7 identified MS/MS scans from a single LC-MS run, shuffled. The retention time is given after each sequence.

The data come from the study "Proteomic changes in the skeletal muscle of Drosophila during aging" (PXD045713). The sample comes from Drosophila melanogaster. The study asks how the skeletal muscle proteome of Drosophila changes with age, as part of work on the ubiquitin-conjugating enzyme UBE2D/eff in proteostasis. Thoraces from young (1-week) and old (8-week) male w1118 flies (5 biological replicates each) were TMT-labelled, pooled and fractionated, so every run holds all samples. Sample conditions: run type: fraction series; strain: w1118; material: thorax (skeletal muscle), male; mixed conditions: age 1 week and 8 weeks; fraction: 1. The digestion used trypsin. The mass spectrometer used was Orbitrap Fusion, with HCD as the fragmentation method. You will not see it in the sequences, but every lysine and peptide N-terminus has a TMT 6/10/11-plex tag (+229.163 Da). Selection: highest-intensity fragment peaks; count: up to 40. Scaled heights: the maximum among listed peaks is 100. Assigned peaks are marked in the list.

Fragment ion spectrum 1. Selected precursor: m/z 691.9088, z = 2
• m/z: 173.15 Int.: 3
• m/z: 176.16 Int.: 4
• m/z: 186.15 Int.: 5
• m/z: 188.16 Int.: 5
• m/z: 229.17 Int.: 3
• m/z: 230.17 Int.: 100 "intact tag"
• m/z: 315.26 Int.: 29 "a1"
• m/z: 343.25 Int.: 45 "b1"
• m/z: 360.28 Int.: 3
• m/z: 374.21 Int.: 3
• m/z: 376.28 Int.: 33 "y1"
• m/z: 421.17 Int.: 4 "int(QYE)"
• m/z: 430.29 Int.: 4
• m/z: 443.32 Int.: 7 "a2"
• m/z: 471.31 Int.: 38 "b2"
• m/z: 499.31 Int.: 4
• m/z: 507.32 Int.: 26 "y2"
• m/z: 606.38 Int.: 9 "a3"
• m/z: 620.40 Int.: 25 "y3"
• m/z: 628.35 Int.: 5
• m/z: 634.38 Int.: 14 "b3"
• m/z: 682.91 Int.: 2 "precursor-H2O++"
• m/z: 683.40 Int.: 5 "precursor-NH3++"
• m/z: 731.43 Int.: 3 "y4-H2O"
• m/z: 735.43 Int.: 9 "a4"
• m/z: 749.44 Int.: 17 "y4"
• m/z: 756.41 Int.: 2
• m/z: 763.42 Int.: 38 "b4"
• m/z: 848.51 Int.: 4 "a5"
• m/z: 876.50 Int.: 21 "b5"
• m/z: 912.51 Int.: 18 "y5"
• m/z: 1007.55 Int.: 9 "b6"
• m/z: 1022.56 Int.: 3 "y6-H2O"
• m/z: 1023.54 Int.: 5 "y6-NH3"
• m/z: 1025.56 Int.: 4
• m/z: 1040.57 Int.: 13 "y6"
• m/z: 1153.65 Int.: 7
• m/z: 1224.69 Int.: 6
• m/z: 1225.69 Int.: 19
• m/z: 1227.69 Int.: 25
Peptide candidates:
1) LQYELMK (very strong)
Eluted at 76.6 min

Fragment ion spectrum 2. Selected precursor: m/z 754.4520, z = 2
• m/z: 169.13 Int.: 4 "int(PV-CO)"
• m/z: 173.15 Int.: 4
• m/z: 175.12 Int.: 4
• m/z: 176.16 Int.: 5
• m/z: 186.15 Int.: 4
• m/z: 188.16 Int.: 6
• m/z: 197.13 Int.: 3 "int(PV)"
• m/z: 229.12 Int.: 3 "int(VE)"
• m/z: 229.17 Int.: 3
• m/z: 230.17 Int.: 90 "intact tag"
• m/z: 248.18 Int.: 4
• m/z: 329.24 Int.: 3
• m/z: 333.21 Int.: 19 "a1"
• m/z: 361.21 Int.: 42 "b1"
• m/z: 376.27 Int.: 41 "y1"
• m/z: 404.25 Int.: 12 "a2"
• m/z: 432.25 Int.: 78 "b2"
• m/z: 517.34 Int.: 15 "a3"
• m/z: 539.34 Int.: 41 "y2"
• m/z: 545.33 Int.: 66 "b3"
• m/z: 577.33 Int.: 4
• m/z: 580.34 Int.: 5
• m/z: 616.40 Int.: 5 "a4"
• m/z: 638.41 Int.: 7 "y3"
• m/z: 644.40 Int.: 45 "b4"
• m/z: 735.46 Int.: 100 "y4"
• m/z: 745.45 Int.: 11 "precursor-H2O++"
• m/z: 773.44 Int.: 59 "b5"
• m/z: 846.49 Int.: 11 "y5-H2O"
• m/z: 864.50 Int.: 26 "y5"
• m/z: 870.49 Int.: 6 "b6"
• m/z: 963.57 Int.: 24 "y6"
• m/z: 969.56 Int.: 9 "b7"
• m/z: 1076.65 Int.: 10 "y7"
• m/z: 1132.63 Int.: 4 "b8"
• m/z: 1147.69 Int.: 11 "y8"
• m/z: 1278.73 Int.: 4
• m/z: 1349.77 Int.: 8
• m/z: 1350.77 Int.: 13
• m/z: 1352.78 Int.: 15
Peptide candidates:
1) MAIVEPVYK (very strong)
Eluted at 78.9 min

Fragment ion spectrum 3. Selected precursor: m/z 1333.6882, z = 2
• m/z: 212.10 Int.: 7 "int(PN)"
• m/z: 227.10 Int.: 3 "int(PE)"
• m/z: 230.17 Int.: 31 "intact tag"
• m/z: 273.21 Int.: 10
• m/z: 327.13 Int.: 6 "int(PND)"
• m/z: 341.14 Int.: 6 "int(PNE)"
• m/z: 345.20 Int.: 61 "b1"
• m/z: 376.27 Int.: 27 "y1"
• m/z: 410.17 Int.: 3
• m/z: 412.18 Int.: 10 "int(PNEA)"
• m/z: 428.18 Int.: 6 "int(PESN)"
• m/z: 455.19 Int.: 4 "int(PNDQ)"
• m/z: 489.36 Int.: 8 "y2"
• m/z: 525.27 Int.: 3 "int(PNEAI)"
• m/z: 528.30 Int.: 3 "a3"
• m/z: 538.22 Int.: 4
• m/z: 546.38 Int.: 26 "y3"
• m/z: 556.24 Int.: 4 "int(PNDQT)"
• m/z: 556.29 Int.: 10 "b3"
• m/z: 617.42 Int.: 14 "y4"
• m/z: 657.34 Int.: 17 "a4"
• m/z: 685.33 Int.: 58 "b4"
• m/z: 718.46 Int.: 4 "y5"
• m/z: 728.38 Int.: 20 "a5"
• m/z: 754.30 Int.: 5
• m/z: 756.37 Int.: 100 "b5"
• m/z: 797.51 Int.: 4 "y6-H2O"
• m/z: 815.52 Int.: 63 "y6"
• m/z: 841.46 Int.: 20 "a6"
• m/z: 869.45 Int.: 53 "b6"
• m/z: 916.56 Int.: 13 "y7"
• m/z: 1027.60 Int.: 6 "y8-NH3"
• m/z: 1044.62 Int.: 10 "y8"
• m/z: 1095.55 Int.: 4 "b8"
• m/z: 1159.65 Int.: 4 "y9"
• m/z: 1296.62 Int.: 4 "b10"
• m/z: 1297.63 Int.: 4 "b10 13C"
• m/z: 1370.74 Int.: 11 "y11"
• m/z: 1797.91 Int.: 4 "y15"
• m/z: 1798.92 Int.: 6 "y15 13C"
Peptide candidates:
1) DPNEAIPESNPNDQTPTAGLK (very strong)
Eluted at 57.3 min

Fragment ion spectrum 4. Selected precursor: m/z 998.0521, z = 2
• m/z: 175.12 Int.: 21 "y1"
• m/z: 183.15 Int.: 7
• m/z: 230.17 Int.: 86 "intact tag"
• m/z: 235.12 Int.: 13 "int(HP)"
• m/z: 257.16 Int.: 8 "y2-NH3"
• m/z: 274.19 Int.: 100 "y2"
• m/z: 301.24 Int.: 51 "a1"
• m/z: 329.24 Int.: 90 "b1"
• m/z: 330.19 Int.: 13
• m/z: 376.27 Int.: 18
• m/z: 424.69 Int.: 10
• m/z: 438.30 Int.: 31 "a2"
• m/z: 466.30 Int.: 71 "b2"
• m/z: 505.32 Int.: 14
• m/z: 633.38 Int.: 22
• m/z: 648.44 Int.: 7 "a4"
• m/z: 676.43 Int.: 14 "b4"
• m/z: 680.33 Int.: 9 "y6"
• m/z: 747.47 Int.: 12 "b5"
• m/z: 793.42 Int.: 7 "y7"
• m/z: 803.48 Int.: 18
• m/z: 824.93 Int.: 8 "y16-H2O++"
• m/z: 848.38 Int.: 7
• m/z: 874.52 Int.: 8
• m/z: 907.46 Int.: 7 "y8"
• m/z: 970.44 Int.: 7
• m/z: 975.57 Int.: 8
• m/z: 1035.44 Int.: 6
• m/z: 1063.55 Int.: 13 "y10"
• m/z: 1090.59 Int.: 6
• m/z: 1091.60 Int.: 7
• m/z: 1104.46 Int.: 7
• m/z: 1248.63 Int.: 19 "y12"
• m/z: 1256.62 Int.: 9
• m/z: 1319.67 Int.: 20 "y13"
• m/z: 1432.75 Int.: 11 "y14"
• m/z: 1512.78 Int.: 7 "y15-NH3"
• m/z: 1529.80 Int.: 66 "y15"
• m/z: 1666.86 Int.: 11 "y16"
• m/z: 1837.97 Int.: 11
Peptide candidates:
1) VHPLAGQGVNLGFSDVR (very strong)
Eluted at 70.7 min

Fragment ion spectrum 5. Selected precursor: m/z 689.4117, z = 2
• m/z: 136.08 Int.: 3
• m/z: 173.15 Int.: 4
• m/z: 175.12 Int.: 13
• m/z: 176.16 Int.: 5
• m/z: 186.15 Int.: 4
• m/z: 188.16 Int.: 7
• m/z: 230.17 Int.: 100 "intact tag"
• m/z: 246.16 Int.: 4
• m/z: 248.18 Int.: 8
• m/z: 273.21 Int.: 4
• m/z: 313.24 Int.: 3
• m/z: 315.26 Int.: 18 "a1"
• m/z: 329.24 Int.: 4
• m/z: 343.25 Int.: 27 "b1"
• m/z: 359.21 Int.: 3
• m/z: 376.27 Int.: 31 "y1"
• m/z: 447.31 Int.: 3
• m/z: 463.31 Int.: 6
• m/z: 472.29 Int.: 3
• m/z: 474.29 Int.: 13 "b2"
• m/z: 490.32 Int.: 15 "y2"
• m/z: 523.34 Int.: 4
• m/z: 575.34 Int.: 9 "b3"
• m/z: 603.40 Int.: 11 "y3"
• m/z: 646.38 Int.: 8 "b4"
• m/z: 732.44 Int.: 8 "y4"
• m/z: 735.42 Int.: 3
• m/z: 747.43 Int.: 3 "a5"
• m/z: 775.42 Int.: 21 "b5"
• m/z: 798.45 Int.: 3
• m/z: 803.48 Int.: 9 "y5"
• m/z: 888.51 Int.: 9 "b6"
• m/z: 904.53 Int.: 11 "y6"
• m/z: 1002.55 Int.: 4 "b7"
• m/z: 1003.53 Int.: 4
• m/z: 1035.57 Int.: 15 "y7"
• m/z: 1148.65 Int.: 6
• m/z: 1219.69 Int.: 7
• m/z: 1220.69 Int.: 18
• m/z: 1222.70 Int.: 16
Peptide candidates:
1) LMTAEINK (very strong)
Eluted at 64.0 min

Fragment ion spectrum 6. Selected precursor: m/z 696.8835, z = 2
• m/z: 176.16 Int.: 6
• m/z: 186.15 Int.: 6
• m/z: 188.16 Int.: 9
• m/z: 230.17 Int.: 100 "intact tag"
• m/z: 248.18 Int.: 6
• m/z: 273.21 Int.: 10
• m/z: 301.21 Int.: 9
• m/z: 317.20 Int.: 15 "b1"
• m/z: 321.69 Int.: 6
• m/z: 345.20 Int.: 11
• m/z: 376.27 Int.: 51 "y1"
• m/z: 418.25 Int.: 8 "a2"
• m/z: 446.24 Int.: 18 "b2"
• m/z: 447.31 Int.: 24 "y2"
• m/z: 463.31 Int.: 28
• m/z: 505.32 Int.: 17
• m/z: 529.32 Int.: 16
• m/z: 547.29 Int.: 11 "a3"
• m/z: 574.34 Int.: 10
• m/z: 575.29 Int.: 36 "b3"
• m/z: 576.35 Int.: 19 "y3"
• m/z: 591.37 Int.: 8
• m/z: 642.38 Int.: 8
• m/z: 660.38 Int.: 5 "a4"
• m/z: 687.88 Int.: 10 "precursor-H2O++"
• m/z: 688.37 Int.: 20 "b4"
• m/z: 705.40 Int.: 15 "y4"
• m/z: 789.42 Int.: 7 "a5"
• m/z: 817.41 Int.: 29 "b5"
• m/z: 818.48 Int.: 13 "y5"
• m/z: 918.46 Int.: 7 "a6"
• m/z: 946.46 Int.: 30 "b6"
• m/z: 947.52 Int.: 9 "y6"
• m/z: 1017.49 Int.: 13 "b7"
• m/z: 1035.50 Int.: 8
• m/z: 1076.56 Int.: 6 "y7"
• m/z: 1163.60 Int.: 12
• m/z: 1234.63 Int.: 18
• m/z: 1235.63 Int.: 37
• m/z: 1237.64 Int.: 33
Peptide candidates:
1) SEELEEAK (very strong)
Eluted at 35.4 min

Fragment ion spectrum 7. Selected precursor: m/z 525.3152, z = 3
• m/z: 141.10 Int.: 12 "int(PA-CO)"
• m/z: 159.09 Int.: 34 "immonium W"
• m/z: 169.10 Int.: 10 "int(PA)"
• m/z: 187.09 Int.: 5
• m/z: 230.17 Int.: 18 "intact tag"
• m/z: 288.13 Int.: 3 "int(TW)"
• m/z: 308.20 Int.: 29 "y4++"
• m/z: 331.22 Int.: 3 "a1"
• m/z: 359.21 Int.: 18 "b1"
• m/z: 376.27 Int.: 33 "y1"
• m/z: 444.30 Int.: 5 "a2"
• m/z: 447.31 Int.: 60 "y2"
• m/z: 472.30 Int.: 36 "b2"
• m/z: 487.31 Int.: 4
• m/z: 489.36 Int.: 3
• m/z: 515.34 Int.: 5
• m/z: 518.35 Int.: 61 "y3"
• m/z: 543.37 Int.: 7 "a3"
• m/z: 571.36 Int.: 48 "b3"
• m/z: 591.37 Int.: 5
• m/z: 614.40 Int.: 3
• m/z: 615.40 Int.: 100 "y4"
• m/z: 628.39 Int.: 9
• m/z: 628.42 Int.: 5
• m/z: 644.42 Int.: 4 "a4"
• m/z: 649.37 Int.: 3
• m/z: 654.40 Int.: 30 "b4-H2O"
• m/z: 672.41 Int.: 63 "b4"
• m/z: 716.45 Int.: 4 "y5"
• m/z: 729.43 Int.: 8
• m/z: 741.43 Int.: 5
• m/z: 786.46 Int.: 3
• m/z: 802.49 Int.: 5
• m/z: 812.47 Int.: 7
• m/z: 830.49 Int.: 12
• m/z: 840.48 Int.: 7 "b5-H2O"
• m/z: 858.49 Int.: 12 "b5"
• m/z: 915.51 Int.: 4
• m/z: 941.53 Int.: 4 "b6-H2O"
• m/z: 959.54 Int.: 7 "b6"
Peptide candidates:
1) ELVTWTPAAK (very strong)
Eluted at 78.9 min